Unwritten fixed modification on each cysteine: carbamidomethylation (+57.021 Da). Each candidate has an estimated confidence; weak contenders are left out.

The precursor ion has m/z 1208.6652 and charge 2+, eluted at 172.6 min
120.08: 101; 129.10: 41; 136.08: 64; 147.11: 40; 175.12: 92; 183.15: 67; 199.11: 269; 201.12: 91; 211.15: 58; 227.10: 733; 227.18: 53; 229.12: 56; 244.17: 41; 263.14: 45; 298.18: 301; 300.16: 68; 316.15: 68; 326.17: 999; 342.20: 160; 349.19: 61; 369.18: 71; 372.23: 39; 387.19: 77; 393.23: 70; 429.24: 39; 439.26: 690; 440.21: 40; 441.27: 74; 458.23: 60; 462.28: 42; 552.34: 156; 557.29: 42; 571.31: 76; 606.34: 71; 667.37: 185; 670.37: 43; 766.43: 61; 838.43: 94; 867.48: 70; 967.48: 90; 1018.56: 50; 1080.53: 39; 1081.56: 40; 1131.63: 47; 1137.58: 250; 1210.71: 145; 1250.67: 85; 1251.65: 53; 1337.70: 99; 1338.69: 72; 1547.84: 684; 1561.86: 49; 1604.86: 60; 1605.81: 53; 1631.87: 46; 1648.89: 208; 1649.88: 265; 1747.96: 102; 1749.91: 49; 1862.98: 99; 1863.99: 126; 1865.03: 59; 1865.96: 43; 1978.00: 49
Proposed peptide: SAIDLAVDATNTILSIDQIIMAK - probable, 85% / SAIDALVDATNTILSIDQIIMAK - unlikely, 5%
Molecular formula: C105H182N26O36S
Precursor mass error: +9.4 ppm
Matched intensity: 10%
Bonds covered: 9 of 22
Protein: T-complex protein 1 subunit theta (CCT8, P47828)
Position in protein: 498-520
Protein's organism: Candida albicans
Matched peaks (first sequence):
120.08: 101 = unknown; 129.10: 41 = y1-H2O; 136.08: 64 = unknown; 147.11: 40 = y1; 175.12: 92 = unknown; 183.15: 67 = unknown; 199.11: 269 = unknown; 201.12: 91 = y2-NH3; 211.15: 58 = unknown; 227.10: 733 = unknown; 227.18: 53 = unknown; 229.12: 56 = unknown; 244.17: 41 = a3; 263.14: 45 = unknown; 298.18: 301 = unknown; 300.16: 68 = unknown; 316.15: 68 = unknown; 326.17: 999 = unknown; 342.20: 160 = unknown; 349.19: 61 = y3; 369.18: 71 = b4-H2O; 372.23: 39 = unknown; 387.19: 77 = b4; 393.23: 70 = unknown; 429.24: 39 = unknown; 439.26: 690 = unknown; 440.21: 40 = unknown; 441.27: 74 = unknown; 458.23: 60 = unknown; 462.28: 42 = y4; 552.34: 156 = unknown; 557.29: 42 = unknown; 571.31: 76 = b6; 606.34: 71 = unknown; 667.37: 185 = unknown; 670.37: 43 = b7; 766.43: 61 = unknown; 838.43: 94 = b9-H2O; 867.48: 70 = unknown; 967.48: 90 = unknown; 1018.56: 50 = y9; 1080.53: 39 = unknown; 1081.56: 40 = unknown; 1131.63: 47 = y10; 1137.58: 250 = unknown; 1210.71: 145 = unknown; 1250.67: 85 = unknown; 1251.65: 53 = unknown; 1337.70: 99 = unknown; 1338.69: 72 = unknown; 1547.84: 684 = unknown; 1561.86: 49 = unknown; 1604.86: 60 = unknown; 1605.81: 53 = unknown; 1631.87: 46 = y15; 1648.89: 208 = unknown; 1649.88: 265 = unknown; 1747.96: 102 = unknown; 1749.91: 49 = unknown; 1862.98: 99 = unknown; 1863.99: 126 = unknown; 1865.03: 59 = unknown; 1865.96: 43 = unknown; 1978.00: 49 = unknown

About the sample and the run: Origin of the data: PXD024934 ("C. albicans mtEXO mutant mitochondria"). The sample comes from Candida albicans. Proteins were subjected to digestion with trypsin. For these measurements the instrument was LTQ Orbitrap Elite and fragmentation was done by HCD.